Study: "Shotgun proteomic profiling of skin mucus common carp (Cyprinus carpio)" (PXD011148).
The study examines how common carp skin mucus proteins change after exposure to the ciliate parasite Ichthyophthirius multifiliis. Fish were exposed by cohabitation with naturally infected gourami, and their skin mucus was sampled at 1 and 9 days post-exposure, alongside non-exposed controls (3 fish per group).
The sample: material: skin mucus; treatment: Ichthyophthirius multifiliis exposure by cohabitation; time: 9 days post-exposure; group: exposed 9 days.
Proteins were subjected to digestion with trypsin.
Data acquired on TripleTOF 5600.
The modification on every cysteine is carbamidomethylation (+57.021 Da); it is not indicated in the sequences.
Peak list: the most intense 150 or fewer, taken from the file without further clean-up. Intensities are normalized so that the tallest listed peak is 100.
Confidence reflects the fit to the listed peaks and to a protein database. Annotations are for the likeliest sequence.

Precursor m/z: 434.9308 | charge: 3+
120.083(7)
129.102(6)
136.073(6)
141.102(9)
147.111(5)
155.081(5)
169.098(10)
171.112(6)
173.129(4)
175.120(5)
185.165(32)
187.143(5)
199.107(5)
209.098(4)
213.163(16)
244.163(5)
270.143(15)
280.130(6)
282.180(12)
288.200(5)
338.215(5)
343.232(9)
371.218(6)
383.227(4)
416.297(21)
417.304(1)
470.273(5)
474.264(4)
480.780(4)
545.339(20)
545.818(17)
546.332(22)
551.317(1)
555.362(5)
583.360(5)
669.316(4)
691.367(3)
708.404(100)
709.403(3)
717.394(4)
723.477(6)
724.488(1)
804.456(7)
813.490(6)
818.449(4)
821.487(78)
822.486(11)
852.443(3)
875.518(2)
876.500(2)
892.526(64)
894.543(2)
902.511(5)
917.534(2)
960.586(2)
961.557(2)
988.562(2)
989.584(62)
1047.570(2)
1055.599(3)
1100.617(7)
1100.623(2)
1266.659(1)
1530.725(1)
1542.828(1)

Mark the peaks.
175.120 [y1]; 288.200 [y2]; 416.297 [y3]; 545.339 [y4]; 708.404 [y5]; 821.487 [y6]; 892.526 [y7]; 989.584 [y8]; 545.818 [y9 2+]; 213.163 [b2]; 691.367 [y5-NH3]; 804.456 [y6-NH3]; 185.165 [a2]; 141.102 [int. PA-CO]; 169.098 [int. PA]; 171.112 [int. TP-CO]; 199.107 [int. TP]; 270.143 [int. TPA]; 282.180 [int. PAL]; 383.227 [int. LTPA]; 136.073 [Imm-Y]; 417.304 [y3 iso1]; 709.403 [y5 iso1]; 822.486 [y6 iso1]

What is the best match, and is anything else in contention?
VLTPALYEKLR
ID confidence: almost certain
Next best: none